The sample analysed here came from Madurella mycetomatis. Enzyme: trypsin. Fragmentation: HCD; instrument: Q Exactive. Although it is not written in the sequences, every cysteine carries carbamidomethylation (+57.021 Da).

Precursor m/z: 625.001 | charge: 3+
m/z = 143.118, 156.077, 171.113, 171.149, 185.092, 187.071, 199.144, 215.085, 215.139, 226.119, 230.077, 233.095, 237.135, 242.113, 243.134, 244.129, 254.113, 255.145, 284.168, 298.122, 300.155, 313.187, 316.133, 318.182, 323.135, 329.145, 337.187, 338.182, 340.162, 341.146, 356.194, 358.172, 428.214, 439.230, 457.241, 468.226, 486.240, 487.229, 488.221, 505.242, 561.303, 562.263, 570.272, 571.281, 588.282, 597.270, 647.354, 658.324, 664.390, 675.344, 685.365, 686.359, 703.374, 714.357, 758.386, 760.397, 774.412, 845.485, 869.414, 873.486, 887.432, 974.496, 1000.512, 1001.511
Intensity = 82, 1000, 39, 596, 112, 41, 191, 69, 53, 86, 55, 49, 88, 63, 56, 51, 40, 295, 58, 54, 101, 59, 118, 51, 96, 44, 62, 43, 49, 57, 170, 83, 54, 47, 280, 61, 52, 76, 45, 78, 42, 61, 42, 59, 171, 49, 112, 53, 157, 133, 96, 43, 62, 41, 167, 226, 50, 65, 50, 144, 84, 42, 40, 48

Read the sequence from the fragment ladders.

Converting the precursor at m/z 625.001 (3+) to neutral mass gives 1871.981 Da.

y ions read from the C-terminal end; the starting point is water plus a proton (19.018):
y1 156.077: +137.059 = H
y2 255.145: +99.068 = V
y3 356.194: +101.049 = T
y4 457.241: +101.047 = T
y5 588.282: +131.041 = M
y7 758.386: +170.104 = a mass that would fit A + V, or G + L/I
y8 887.432: +129.046 = E
y9 1000.512: +113.080 = L/I
Intact peptide (MH+) less the final y ion: 872.48 = residues left unassigned

b ions read from the N-terminal end; the starting point is a proton (1.007):
b2 199.144: +198.137 = a mass that would fit V + V
b3 313.187: +114.043 = N
b4 428.214: +115.027 = D
b6 703.374: +275.160 = a mass that would fit F + K
b7 760.397: +57.023 = G
b8 873.486: +113.089 = L/I

What the steps support is <gap 198.137>ND<gap 275.160>GLLE<gap 170.104>MTTVH; they leave the rest open. L is written for L/I.

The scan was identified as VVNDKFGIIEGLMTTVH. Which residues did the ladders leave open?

198.137: VV, 198.137 by calculation
275.160: KF, 275.163 by calculation
170.104: GL, 170.106 by calculation
Whole peptide: calculated 1871.982 Da, measured 1871.981.

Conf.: 99%
Peak annotations: internal GI-CO 143.118 | y1 156.077 | internal GI 171.113 | a2 171.149 | internal EG 187.071 | b2 199.144 | internal MT-H2O 215.085 | internal IE-CO 215.139 | internal ND 230.077 | internal MT 233.095 | y2-H2O 237.135 | internal IE 243.134 | internal DK 244.129 | y2 255.145 | internal IEG 300.155 | b3 313.187 | internal FGI 318.182 | internal VND 329.145 | y3-H2O 338.182 | y3 356.194 | internal NDK 358.172 | b4 428.214 | y4-H2O 439.230 | y4 457.241 | internal NDKF 505.242 | y5-H2O 570.272 | y5 588.282 | b6-H2O 685.365 | b6 703.374 | y7 758.386 | b7 760.397 | a8 845.485 | y8-H2O 869.414 | b8 873.486 | y8 887.432 | y9 1000.512 | y9 iso1 1001.511